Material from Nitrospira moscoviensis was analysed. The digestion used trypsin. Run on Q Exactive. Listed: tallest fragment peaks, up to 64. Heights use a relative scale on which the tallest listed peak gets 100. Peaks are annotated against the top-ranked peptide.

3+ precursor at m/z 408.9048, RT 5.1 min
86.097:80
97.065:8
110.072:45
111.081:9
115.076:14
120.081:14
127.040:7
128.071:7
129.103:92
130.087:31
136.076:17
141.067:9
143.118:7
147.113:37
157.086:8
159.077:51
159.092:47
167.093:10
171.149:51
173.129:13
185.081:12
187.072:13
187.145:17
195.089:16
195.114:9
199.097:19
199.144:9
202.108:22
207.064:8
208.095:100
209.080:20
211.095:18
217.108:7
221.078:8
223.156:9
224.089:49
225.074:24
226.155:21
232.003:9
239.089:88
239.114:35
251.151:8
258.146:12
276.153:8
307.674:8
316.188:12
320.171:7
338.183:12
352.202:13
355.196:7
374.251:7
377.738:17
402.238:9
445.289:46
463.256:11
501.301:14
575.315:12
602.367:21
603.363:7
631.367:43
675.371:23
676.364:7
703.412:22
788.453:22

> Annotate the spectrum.
y1	147.11
y2	276.15
y4	501.30
y4++	251.15
y6	675.37
y6++	338.18
y7	788.45
y8++	463.26
b2	199.14
y1-H2O	129.10
y1-NH3	130.09
y2-H2O	258.15
a2	171.15
int(PKE)	355.20
L/I immonium	86.10
H immonium	110.07

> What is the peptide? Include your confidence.
#1 VVTHLSSPKEK [99%]

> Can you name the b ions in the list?
b2.

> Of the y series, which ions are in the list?
y1, y2, y4, y6, y7 and y8.